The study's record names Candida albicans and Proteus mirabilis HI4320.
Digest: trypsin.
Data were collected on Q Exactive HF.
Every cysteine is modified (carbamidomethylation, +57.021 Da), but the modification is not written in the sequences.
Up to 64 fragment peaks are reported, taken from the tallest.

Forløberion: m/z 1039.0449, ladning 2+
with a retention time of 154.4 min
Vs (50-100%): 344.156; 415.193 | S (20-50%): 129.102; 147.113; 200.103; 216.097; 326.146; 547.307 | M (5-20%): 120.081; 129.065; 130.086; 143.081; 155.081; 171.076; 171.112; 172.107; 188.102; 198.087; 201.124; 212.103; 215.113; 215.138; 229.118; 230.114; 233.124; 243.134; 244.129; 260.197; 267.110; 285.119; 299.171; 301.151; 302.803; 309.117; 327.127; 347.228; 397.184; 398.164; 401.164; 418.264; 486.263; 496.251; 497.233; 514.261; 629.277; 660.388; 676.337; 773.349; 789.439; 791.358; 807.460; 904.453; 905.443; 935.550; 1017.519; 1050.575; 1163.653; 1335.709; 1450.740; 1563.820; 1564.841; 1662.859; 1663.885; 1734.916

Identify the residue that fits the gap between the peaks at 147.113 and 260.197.
The difference is 113.084, which corresponds to leucine or isoleucine (L/I), residue mass 113.084.

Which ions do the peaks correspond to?
147.113,y1
260.197,y2
347.228,y3
418.264,y4
547.307,y5
660.388,y6
807.460,y7
935.550,y8
1050.575,y9
1335.709,y12
1450.740,y13
1563.820,y14
216.097,b2
344.156,b3
415.193,b4
514.261,b5
129.102,y1-H2O
130.086,y1-NH3
198.087,b2-H2O
326.146,b3-H2O
327.127,b3-NH3
397.184,b4-H2O
398.164,b4-NH3
496.251,b5-H2O
497.233,b5-NH3
188.102,a2
486.263,a5
171.112,AV internal
172.107,QA-CO internal
200.103,QA internal
201.124,SL internal
212.103,TQ-H2O internal
215.138,IE-CO internal
229.118,LD internal
230.114,TQ internal
243.134,IE internal
244.129,DK internal
299.171,QAV internal
301.151,TQA internal
401.164,LDGD internal
120.081,immonium F

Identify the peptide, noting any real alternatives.
  NTQAVLDGDLDKFIEASLK - 99%

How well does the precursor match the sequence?
By calculation the m/z is 1039.0442, which means an error of +0.6 ppm.

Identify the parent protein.
Peptide chain release factor 2 (prfB, B4F0M7, Proteus mirabilis), residues 344 to 362.

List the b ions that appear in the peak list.
b2, b3, b4 and b5.